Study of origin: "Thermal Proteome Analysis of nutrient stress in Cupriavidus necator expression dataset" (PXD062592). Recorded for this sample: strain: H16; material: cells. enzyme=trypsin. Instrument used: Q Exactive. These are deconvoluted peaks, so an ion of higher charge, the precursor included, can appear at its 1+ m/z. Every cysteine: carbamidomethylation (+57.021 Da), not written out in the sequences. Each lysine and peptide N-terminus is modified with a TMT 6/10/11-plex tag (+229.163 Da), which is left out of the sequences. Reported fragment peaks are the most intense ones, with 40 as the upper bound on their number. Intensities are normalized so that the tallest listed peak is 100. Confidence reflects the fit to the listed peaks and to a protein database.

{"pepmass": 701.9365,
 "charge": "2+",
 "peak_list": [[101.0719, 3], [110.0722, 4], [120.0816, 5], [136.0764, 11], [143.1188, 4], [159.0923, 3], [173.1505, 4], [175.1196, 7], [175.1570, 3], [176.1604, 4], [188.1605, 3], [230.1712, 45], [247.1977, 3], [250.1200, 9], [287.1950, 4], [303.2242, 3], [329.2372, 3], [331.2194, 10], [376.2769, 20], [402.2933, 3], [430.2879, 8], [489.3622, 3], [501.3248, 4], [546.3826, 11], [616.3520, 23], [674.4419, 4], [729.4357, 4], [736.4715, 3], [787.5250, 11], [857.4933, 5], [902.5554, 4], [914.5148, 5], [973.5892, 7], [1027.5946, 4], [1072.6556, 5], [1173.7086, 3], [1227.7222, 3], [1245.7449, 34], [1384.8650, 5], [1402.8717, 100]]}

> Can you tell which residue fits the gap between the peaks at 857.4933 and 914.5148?
The separation is 57.0215, consistent with glycine (G) at residue mass 57.0215.

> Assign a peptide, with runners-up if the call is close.
TVADLQGLK [99%]

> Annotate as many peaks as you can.
376.28 y1, 489.36 y2, 546.38 y3, 674.44 y4, 787.53 y5, 902.56 y6, 973.59 y7, 1072.66 y8, 331.22 b1, 430.29 b2, 501.32 b3, 616.35 b4, 729.44 b5, 857.49 b6, 914.51 b7, 1027.59 b8, 303.22 a1, 402.29 a2, 1402.87 p, 101.07 imm(Q), 230.17 tag ion

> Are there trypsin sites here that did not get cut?
Zero missed sites.